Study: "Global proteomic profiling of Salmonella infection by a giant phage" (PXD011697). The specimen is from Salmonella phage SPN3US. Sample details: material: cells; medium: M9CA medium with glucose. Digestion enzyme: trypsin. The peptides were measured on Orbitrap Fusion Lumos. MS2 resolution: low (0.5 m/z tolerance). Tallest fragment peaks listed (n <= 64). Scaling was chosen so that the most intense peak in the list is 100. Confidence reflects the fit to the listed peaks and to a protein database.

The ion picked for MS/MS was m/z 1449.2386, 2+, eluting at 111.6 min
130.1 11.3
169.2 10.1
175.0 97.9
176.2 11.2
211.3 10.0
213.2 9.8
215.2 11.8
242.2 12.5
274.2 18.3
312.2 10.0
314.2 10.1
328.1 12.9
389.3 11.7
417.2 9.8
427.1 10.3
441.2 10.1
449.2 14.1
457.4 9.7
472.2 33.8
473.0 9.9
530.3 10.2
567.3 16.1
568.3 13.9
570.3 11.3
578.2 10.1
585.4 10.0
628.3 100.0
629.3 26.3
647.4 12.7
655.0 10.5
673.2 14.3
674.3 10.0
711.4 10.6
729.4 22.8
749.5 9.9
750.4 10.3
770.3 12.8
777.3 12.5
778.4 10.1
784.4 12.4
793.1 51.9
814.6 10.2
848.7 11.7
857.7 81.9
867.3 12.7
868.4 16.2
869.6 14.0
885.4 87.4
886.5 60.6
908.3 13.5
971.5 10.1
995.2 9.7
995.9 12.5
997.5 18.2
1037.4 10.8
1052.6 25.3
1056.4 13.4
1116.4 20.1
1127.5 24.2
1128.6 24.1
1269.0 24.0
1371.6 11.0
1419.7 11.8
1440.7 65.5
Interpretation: MTESFAQLFEESLKEIETRPGSIVR (prob. 0.99)
Modified residues: none
Elemental formula: C127H205N33O42S
Mass error: -0.5 ppm
Bond coverage: 11 of 24
Residues the ladder does not order: M1-S4, F5-L8, F9-E10, L13-E15, I16-E17, P20-I23
Annotated peaks:
ion	m/z
y1	175.0
b2-H2O	215.2
y2	274.2
b4	449.2
b5-H2O	578.2
y6	628.3
y6 iso1	629.3
y13²⁺	749.5
b7-H2O	777.3
y7	784.4
y14²⁺	793.1
y15²⁺	857.7
y8-NH3	868.4
y8	885.4
y8 iso1	886.5
b8	908.3
y9-NH3	997.5
b9-H2O	1037.4
y10	1127.5